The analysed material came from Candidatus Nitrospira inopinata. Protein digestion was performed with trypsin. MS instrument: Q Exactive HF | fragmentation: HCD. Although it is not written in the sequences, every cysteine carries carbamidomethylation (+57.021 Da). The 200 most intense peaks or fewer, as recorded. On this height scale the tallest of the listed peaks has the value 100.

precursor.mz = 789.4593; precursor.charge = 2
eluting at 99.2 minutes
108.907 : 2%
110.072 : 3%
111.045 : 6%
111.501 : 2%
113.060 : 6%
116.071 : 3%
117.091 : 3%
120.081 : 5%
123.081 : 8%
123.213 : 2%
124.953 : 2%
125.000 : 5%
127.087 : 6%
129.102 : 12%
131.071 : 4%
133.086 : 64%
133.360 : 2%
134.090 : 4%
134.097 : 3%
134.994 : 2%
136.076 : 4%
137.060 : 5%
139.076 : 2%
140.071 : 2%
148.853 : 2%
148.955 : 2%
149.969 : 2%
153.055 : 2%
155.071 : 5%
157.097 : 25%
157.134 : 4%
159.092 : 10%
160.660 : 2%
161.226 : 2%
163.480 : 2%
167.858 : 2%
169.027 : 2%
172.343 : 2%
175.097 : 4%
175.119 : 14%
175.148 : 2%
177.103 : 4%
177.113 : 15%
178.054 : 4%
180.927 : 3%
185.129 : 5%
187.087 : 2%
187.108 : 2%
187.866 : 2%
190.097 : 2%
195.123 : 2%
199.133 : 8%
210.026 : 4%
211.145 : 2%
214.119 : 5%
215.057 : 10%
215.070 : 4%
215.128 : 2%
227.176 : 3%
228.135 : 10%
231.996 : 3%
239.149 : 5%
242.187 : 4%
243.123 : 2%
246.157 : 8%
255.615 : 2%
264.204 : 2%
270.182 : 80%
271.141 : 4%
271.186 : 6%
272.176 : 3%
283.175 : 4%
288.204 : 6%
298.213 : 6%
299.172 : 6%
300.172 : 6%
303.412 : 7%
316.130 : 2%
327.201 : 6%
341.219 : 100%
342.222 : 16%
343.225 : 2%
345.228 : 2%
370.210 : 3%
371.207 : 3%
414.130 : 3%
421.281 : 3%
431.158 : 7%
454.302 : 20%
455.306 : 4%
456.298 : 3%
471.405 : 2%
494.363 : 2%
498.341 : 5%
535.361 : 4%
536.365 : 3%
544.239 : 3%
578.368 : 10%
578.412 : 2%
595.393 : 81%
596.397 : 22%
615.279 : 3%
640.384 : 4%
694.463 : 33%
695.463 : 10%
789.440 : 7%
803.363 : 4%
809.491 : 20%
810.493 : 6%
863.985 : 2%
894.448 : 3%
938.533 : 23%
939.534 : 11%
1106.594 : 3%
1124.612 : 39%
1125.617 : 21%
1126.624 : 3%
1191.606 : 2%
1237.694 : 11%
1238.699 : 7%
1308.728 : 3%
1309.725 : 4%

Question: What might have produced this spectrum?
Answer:
- [Carbamyl]-ILALWEDVPPLLR: probable

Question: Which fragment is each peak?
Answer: 129.102 a1; 157.097 b1; 157.134 internal LA-28; 159.092 Imm-W; 175.119 y1; 185.129 internal LA; 211.145 internal PL; 227.176 internal LL; 242.187 a2; 270.182 b2; 271.186 b2+i; 272.176 internal LW-28; 288.204 y2; 298.213 internal LAL; 300.172 internal LW; 316.130 internal WE; 341.219 b3; 342.222 b3+i; 343.225 b3+2i; 371.207 internal ALW; 421.281 internal PPLL; 431.158 internal WED; 454.302 b4; 455.306 b4+i; 498.341 y4; 544.239 internal LWED; 578.368 y5-17; 595.393 y5; 596.397 y5+i; 640.384 b5; 694.463 y6; 695.463 y6+i; 809.491 y7; 810.493 y7+i; 938.533 y8; 939.534 y8+i; 1106.594 y9-18; 1124.612 y9; 1125.617 y9+i; 1126.624 y9+2i; 1237.694 y10; 1238.699 y10+i; 1308.728 y11; 1309.725 y11+i

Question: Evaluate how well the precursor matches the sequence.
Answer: Calculated m/z 789.4561 implies an error of +4.0 ppm.

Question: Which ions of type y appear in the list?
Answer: y1, y2, y4, y5, y6, y7, y8, y9, y10 and y11.